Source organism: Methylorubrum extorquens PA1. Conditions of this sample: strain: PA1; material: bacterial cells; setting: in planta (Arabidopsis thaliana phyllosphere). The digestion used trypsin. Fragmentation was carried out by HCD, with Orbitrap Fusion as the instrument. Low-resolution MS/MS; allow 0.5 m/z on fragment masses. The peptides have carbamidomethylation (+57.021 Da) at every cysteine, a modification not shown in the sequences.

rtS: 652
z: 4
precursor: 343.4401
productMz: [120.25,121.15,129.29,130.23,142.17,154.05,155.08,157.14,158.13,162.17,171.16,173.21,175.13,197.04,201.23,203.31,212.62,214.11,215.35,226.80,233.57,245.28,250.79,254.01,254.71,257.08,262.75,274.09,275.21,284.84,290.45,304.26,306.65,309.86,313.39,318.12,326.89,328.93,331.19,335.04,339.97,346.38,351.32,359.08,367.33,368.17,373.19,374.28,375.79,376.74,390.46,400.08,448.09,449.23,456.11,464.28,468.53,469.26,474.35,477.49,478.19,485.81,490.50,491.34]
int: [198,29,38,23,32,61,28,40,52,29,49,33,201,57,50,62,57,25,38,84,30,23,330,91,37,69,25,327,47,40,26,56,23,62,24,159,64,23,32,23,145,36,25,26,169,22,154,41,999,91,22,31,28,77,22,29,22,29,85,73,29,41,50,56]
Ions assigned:
175.13,y1
274.09,y2
373.19,y3
474.35,y4
214.11,b2
254.01,b4++
318.12,b5++
375.79,b6++
250.79,b6+++
120.25,imm F
374.28,y3 13C
Rank 1: RGHRQDFTVVR (0.99)
PTMs: none
Chemical formula: C58H95N23O16
Share of listed intensity explained: 52%
Protein's organism: Methylorubrum extorquens
Neutral mass: 1369.731 Da
Residues the ladder does not order: R1-G2, H3-R4